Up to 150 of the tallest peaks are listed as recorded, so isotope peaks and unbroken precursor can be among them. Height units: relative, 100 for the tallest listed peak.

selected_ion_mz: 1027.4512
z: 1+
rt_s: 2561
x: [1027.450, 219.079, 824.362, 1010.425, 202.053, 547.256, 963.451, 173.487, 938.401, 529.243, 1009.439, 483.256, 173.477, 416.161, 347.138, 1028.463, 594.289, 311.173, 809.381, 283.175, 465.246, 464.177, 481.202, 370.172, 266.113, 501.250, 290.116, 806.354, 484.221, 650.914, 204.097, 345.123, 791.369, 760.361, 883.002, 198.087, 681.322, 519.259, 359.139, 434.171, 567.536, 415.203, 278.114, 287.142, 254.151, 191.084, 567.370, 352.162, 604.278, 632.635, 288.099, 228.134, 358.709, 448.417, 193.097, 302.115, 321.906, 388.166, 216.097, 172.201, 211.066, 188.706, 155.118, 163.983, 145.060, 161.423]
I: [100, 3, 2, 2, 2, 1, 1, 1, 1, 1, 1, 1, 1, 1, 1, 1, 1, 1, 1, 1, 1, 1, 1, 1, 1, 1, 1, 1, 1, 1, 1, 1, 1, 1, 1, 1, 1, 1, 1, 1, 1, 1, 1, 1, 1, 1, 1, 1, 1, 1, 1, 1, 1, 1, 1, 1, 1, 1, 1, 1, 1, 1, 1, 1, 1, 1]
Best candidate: AM[Oxidation]AGSIGGYNA
Certainty: 99%
Could also be: none
PTMs: oxidation on M2
Formula: C42H66N12O16S
Calculated monoisotopic mass: 1026.4440 Da
Explained intensity: 87%
Bond coverage: 8 of 10
Source protein: 3-hydroxy-3-methylglutaryl-coenzyme A reductase (HMGCR, P04035)
Location: 741-751
Species: Homo sapiens
Measured neutral mass: 1026.444 Da
Peak labels:
| m/z | ion |
|---|---|
| 204.097 | y2 |
| 481.202 | y5 |
| 594.289 | y6 |
| 681.322 | y7 |
| 809.381 | y9 |
| 219.079 | b2 |
| 290.116 | b3 |
| 347.138 | b4 |
| 434.171 | b5 |
| 547.256 | b6 |
| 604.278 | b7 |
| 824.362 | b9 |
| 938.401 | b10 |
| 464.177 | y5-17 |
| 791.369 | y9-18 |
| 370.172 | b5-64 |
| 416.161 | b5-18 |
| 483.256 | b6-64 |
| 529.243 | b6-18 |
| 760.361 | b9-64 |
| 806.354 | b9-18 |
| 191.084 | a2 |
| 519.259 | a6 |
| 963.451 | precursor-64 |
| 1009.439 | precursor-18 |
| 1010.425 | precursor-17 |
| 1027.450 | precursor |
| 145.060 | int. GS |
| 198.087 | int. AGS-18 |
| 216.097 | int. AGS |
| 228.134 | int. IGG |
| 278.114 | int. YN |

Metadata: Sample source (organism): Homo sapiens. The sample: run type: fraction series; strain: SK-N-MC expressing HLA-A*02:01; material: cells; health: Ewing sarcoma; treatment: untreated; extract: HLA class I peptides (bb7.2 immunoprecipitation); fraction: 4. No protease was added before measurement. Data were collected on Orbitrap Fusion.